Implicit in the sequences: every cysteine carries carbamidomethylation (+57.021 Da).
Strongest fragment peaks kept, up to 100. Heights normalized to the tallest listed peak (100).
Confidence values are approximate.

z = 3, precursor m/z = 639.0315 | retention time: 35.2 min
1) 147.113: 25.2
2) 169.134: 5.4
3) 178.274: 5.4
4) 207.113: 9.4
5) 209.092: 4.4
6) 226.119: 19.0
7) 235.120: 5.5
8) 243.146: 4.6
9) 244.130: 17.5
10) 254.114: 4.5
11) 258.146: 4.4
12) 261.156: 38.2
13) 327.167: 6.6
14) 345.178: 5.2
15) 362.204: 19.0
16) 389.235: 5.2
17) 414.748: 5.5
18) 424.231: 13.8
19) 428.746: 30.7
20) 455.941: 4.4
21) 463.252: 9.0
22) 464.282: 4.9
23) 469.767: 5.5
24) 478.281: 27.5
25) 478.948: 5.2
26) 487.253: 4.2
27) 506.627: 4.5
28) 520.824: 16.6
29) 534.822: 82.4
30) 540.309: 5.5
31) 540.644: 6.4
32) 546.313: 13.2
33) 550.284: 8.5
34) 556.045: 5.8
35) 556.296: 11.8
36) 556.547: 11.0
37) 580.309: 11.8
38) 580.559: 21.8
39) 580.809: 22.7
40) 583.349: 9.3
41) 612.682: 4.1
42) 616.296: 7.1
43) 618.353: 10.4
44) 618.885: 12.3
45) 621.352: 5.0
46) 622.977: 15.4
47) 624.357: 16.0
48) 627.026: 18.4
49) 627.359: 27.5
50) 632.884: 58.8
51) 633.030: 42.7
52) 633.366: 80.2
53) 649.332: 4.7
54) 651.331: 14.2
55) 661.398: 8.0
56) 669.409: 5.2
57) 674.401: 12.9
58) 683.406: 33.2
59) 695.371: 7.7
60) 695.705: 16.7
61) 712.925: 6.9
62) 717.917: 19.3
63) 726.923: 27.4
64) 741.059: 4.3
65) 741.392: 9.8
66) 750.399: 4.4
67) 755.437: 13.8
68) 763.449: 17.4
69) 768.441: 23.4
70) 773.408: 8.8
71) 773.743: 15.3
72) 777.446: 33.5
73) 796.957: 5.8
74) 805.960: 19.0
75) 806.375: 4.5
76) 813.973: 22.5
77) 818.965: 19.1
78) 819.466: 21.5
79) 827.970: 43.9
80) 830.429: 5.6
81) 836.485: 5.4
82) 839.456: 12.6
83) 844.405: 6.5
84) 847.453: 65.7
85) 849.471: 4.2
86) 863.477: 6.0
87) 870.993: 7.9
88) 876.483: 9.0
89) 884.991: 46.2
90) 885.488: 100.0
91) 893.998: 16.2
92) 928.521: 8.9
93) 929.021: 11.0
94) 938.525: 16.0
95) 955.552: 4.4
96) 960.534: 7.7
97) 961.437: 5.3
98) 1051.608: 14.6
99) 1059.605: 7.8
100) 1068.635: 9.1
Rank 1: RIRMGLEVIPVTSTTNK [99%]
Mass error: +0.3 ppm
Bonds covered: 10 of 16
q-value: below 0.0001
Order not shown by the fragments: R1-E7
Ions assigned: 147.113: y1+; 261.156: y2+; 362.204: y3+; 463.252: y4+; 550.284: y5+; 651.331: y6+; 750.399: y7+; 847.453: y8+; 424.231: y8++; 960.534: y9+; 1059.605: y10+; 428.746: b7++; 955.552: b8+; 478.281: b8++; 1068.635: b9+; 534.822: b9++; 583.349: b10++; 632.884: b11++; 683.406: b12++; 726.923: b13++; 777.446: b14++; 827.970: b15++; 884.991: b16++; 243.146: y2-H2O+; 244.130: y2-NH3+; 345.178: y3-NH3+; 830.429: y8-NH3+; 870.993: y16-H2O++; 540.309: b4-NH3+; 839.456: b7-NH3+; 938.525: b8-NH3+; 469.767: b8-NH3++; 1051.608: b9-NH3+; 674.401: b12-H2O++; 717.917: b13-H2O++; 768.441: b14-H2O++; 818.965: b15-H2O++; 876.483: b16-NH3++; 633.030: precursor-H2O+++; 633.366: precursor-H2O+++ iso1; 819.466: b15-H2O++ iso1
Probably mixed in: GPHVDVSGPDIDIEGPEGK, charge 3, m/z 639.98; its peaks: 487.253: y5+; 616.296: y6+; 844.405: y8+; 961.437: b10+

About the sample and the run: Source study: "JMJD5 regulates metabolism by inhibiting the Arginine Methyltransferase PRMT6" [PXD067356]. Species listed for the study: Homo sapiens and Mus musculus. The sample: genotype: JMJD5 catalytically dead mutant. The digestion used trypsin. Acquisition: HCD on Orbitrap Fusion Lumos.